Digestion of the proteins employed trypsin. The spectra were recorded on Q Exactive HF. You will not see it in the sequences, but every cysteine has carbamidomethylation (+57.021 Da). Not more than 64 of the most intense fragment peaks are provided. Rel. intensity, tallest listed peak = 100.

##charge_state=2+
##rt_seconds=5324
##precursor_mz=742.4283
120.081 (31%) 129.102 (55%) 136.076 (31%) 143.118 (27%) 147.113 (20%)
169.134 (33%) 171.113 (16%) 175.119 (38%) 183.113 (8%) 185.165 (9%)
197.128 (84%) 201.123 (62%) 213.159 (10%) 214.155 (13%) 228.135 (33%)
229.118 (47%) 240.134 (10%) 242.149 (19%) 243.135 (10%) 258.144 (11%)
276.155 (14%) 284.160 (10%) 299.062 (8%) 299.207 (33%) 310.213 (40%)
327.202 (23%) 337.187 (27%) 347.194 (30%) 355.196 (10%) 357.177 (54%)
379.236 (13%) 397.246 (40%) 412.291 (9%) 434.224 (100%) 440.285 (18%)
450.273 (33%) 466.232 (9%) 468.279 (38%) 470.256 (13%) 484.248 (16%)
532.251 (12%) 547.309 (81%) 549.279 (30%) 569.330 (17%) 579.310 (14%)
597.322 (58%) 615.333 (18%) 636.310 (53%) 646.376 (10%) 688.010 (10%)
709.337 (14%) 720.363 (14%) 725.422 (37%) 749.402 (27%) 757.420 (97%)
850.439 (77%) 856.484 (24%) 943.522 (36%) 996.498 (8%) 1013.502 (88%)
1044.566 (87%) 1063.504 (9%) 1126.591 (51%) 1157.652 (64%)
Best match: GLGVLTSVPLTGVDR
Estimated confidence: confident, 99%
Chemical formula: C65H114N18O21
Mass error: +1.0 ppm
Explained intensity: 32%
Cleavages seen: 8 of 14
Identified fragments: 143.12 -> a2 | 171.11 -> b2 | 175.12 -> y1 | 228.14 -> b3 | 240.13 -> internal-TGV-18 | 258.14 -> internal-TGV | 284.16 -> internal-SVP | 299.21 -> a4 | 310.21 -> internal-VPL | 327.20 -> b4 | 397.25 -> internal-SVPL | 412.29 -> a5 | 440.29 -> b5 | 468.28 -> internal-PLTGV | 757.42 -> y7 | 856.48 -> y8 | 943.52 -> y9 | 1044.57 -> y10 | 1157.65 -> y11